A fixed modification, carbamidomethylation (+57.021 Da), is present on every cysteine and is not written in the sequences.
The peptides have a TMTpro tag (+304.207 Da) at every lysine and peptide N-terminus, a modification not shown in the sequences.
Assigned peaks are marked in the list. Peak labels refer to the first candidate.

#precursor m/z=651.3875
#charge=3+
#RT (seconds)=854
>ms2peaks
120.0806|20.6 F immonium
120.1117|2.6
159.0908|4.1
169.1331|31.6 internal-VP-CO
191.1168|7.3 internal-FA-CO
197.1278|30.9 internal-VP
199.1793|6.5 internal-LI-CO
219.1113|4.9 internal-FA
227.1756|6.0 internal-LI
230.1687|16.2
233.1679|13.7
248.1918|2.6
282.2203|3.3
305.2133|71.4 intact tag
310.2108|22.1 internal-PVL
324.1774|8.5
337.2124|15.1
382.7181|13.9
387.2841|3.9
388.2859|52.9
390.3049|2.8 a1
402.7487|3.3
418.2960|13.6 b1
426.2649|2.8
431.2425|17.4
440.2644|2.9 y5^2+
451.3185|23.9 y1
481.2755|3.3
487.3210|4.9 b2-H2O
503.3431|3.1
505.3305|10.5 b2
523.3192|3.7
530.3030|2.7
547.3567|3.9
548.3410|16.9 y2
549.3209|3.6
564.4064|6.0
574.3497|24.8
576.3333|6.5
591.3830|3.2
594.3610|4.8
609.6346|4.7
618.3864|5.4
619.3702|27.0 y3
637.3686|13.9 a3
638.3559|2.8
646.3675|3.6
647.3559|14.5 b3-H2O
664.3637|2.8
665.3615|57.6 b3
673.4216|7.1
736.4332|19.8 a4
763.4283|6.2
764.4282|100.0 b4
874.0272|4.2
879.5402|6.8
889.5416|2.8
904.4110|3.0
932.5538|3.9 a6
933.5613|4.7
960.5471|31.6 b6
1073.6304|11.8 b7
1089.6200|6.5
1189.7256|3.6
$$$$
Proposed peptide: LSCVPVLIFAN(-17.03)K (confidence 75%)
Neutral mass: 1951.141 Da

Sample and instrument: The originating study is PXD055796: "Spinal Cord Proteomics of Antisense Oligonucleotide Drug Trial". Species sampled: Homo sapiens. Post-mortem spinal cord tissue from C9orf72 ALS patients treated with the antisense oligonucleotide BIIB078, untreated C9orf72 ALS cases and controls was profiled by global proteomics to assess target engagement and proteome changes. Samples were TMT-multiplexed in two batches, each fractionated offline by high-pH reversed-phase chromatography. Experimental condition: run type: fraction series; material: spinal cord tissue; extract: high-pH reversed-phase peptide fraction; fraction: 55. The protease here was trypsin. The peptide ions were fragmented by HCD; the mass spectrometer was Orbitrap Astral.